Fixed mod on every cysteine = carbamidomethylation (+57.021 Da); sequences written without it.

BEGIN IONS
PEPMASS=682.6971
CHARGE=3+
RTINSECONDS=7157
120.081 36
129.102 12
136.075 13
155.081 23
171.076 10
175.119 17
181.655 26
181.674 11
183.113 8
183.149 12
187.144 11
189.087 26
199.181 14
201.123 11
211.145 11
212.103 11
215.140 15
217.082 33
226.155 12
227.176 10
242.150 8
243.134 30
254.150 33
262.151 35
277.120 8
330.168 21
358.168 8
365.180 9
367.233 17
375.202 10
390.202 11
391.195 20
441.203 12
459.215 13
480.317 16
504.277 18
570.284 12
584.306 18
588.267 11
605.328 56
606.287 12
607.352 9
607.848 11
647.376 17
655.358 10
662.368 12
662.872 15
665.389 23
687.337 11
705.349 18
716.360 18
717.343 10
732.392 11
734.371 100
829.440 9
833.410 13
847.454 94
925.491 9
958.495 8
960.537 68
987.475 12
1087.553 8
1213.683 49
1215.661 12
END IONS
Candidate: SELEFVQPGVLLETLESR
Conf.: 99%
Formula: C91H148N22O31
Theoretical neutral mass: 2045.0681 Da
Species: Mycobacterium tuberculosis
Residues whose order the peaks leave open: S1-E2, P8-G9
Peak assignments: 120.081 -> Imm-F | 155.081 -> int. PG | 175.119 -> y1 | 187.144 -> int. TL-28 | 189.087 -> a2 | 199.181 -> int. LL-28 | 215.140 -> int. TL | 217.082 -> b2 | 227.176 -> int. LL | 243.134 -> int. EL | 254.150 -> int. PGV | 262.151 -> y2 | 277.120 -> int. EF | 330.168 -> b3 | 367.233 -> int. PGVL | 375.202 -> int. FVQ | 390.202 -> int. LEF | 391.195 -> y3 | 441.203 -> b4-18 | 459.215 -> b4 | 480.317 -> int. PGVLL | 504.277 -> y4 | 588.267 -> b5-18 | 605.328 -> y5 | 606.287 -> b5 | 607.352 -> y11^2 | 662.368 -> y12-18^2 | 662.872 -> y12-17^2 | 687.337 -> b6-18 | 705.349 -> b6 | 716.360 -> y6-18 | 717.343 -> y6-17 | 734.371 -> y6 | 829.440 -> y7-18 | 833.410 -> b7 | 847.454 -> y7 | 960.537 -> y8 | 987.475 -> b9 | 1213.683 -> y11

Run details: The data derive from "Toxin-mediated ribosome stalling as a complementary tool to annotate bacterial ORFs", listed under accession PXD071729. Species of origin: Mycobacterium tuberculosis H37Rv. The proteins had been digested by trypsin. Spectrometer: Orbitrap Eclipse.